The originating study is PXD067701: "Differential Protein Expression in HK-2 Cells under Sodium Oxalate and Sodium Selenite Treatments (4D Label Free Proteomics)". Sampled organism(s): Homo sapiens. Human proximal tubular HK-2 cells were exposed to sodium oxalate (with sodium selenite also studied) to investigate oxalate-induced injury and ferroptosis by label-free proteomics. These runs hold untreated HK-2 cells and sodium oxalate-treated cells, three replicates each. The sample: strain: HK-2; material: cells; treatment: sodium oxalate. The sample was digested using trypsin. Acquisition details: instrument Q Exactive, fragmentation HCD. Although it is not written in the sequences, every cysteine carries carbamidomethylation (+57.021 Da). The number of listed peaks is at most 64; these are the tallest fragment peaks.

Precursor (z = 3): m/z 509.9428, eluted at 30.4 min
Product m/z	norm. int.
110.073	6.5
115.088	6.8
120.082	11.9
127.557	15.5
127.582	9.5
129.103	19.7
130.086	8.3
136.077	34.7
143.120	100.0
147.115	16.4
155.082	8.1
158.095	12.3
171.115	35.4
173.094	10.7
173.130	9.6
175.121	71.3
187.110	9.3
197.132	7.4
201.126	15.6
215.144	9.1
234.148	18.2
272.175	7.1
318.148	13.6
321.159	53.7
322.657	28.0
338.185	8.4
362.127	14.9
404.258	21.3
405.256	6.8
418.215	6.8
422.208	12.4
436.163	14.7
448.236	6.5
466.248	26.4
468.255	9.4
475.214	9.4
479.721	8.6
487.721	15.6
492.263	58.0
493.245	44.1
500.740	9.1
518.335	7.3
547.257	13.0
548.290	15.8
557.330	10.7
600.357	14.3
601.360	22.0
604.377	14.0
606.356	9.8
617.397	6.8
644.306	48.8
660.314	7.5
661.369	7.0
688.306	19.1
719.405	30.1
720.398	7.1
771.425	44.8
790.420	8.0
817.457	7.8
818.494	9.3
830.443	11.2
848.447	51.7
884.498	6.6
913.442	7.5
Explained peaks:
  175.12 y1
  418.22 y3
  547.26 y4
  644.31 y5
  322.66 y5++
  557.33 b5
  771.43 b7
  884.50 b8
  158.10 y1-NH3
  120.08 imm. F
Likeliest peptide: FRPGVVDLPEENR
Assignment confidence: 80%
Close rivals: anything else (prob. 20%)
Observed mass: 1526.807 Da